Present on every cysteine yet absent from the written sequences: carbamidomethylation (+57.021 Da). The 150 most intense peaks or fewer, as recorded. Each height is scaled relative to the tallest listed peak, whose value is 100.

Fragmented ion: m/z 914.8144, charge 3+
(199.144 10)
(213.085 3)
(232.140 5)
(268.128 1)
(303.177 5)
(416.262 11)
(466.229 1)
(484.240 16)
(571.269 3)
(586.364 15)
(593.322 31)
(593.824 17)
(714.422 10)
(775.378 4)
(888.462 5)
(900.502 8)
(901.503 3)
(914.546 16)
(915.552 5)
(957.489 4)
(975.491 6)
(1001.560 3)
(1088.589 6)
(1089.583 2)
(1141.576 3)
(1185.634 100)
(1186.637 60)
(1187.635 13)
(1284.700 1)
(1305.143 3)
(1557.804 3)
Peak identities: [(232.140, "y2"), (303.177, "y3"), (416.262, "y4"), (586.364, "y6"), (714.422, "y7"), (900.502, "y8"), (1001.560, "y9"), (1088.589, "y10"), (593.322, "y11++"), (1284.700, "y12"), (199.144, "b2"), (775.378, "b8"), (888.462, "b9"), (975.491, "b10"), (1185.634, "b12"), (1557.804, "b16"), (957.489, "b10-H2O"), (484.240, "int PLGTD"), (593.824, "y11++ isotope"), (901.503, "y8 isotope"), (1089.583, "y10 isotope"), (1186.637, "b12 isotope"), (1187.635, "b12 2nd isotope")]
What it could be: {"VVVTGMGMLSPLGTDVPSTWQGILAGR": 0.99}
Modifications: none | Formula: C121H200N32O36S2 | Calculated mass: 2741.4244 Da | Explained intensity: 90% | Cleavages seen: 15 of 26 | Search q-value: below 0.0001 | Neutral mass: 2741.421 Da | Order not fixed by the main ion series: V3-M8, P11-L12, G13-D15, G22-I23, G26-R27

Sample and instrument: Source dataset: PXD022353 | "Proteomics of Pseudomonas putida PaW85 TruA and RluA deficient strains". Organism: Pseudomonas putida KT2440. The sample: strain: PaW85 (KT2440 isogenic); material: whole cells; genotype: wild type; medium: M9 glucose + casamino acids; time: mid-log phase. The protease used was trypsin. The mass spectrometer was LTQ Orbitrap XL.